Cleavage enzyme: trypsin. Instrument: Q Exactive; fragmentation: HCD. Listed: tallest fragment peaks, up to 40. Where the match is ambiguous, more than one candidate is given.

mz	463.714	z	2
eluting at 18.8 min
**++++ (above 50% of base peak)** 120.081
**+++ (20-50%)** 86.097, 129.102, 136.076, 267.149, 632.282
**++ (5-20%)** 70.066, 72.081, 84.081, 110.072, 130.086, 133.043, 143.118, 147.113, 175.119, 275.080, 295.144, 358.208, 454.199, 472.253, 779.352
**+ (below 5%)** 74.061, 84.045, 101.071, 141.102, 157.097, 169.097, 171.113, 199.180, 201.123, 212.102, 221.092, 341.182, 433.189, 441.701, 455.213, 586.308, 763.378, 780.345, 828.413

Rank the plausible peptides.
FFC[Carbamidomethyl]NPNK
Confidence in the match: 99%

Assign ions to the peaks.
P immonium = 70.066, K-NH3 immonium = 84.081, F immonium = 120.081, y(1)-H2O = 129.102, y(1)-NH3 = 130.086, C(cam) immonium = 133.043, y(1) = 147.113, int NP = 212.102, a(2) = 267.149, int C[Carbamidomethyl]N = 275.080, b(2) = 295.144, y(3)-NH3 = 341.182, y(3) = 358.208, y(4) = 472.253, y(5) = 632.282, y(6) = 779.352

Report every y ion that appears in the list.
y1, y3, y4, y5 and y6.